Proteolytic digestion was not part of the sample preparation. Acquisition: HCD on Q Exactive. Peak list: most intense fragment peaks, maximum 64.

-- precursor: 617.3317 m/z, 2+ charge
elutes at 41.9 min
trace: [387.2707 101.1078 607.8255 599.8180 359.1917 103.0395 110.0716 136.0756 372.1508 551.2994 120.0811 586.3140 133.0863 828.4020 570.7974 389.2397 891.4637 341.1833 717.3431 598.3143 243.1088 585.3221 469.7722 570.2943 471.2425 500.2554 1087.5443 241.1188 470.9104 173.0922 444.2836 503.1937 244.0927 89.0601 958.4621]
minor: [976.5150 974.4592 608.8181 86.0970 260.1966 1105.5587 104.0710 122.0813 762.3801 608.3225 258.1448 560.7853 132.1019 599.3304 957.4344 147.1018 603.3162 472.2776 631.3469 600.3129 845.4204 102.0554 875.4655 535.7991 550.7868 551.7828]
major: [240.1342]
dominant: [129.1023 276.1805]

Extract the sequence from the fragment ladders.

Precursor m/z 617.3317 at 2+ works out to 1232.649 Da neutral mass.

From the C-terminus, the y series, with water plus one proton (19.018) as its origin:
y1 132.1019: +113.0841 = L/I
y2 260.1966: +128.0947 = K
y3 389.2397: +129.0431 = E
y5 631.3469: +242.1072 = maybe E + L/I, or N + Q; order not shown
y6 762.3801: +131.0332 = M
y7 875.4655: +113.0854 = L/I
y8 976.5150: +101.0495 = T
y9 1105.5587: +129.0437 = E
How far from the last y ion to MH+? 128.10 = K

b series, N-terminal residue first, counted from a proton (1.007):
b2 258.1448: +257.1375 = maybe E + K, or R + T; order not shown
b3 359.1917: +101.0469 = T
b4 472.2776: +113.0859 = L/I
b5 603.3162: +131.0386 = M
b7 845.4204: +242.1042 = maybe N + Q; order not shown
b8 974.4592: +129.0388 = E
Last b ion to MH+ minus water: 241.19 = maybe K + L/I; order not shown

Reading, N- to C-terminus: KETLM{242.1042}EKL (unresolved stretches are given as masses). L = Leu or Ile.

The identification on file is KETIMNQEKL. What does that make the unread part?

The gap of 242.1042 is NQ, calculated 242.102.
Its calculated mass is 1232.643 Da, and the precursor gives 1232.649.

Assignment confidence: near certain, 99%
Peak labels: {"y1": 132.10, "y2": 260.20, "y3": 389.24, "y5": 631.35, "y6": 762.38, "y7": 875.47, "y8": 976.52, "y9": 1105.56, "b2": 258.14, "b3": 359.19, "b4": 472.28, "b5": 603.32, "b7": 845.42, "b8": 974.46, "b9^2": 551.78, "y9-18": 1087.54, "b2-18": 240.13, "b2-17": 241.12, "b3-18": 341.18, "b7-17": 828.40, "b8-17": 957.43, "a1": 101.11, "a4": 444.28, "precursor-18^2": 608.32, "precursor-17^2": 608.82, "int NQ": 243.11, "int NQE": 372.15, "int MNQE": 503.19, "imm. L/I": 86.10, "imm. E": 102.06}